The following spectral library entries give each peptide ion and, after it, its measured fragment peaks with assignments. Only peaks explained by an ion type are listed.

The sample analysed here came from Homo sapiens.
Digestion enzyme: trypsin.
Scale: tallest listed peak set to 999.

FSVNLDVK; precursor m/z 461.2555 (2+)
-----
(147.113 358) y1+
(207.113 661) a2+
(217.099 91) b2-H2O+
(235.107 210) b2+
(246.181 465) y2+
(301.150 112) int(SVN)
(343.159 97) int(NLD)
(361.208 184) y3+
(474.294 143) y4+
(588.335 601) y5+
(687.402 550) y6+
(774.434 999) y7+
-----
Reliability: 0.99

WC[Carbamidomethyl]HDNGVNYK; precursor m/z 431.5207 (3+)
-----
(147.113 841) y1+
(159.092 999) Imm-W
(310.176 465) y2+
(407.192 166) y3-NH3+
(424.220 520) y3+
(545.221 158) y9-NH3++
(580.310 245) y5+
(694.358 126) y6+
(753.244 374) b6-NH3+
(809.381 329) y7+
(946.444 205) y8+
(1106.469 383) y9+
-----
Reliability: 0.99